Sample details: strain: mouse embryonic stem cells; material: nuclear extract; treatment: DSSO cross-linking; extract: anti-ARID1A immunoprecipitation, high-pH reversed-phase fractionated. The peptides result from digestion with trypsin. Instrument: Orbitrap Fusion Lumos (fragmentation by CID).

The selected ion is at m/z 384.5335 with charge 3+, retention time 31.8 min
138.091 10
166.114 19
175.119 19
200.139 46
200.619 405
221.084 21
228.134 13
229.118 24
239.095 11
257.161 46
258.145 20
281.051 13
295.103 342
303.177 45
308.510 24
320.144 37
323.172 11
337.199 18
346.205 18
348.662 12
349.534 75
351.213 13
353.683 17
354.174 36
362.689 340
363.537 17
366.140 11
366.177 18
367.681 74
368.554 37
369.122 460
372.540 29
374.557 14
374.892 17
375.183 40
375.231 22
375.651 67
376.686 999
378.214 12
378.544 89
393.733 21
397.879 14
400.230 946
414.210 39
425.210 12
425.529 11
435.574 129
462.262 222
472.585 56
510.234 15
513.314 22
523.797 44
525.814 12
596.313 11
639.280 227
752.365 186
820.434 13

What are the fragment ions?
175.119 is y1, 303.177 is y2, 400.230 is y3, 200.619 is y3++, 513.314 is y4, 257.161 is y4++, 510.234 is b4, 639.280 is b5, 320.144 is b5++, 752.365 is b6, 376.686 is b6++, 425.210 is b7++, 367.681 is b6-H2O++

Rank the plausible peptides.
M[Oxidation]KFSEIPQR [0.95]

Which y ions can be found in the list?
y1, y2, y3 and y4.

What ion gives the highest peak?
At m/z 376.686: b6++, corresponding to the first 6 residues (MKFSEI), charge 2+.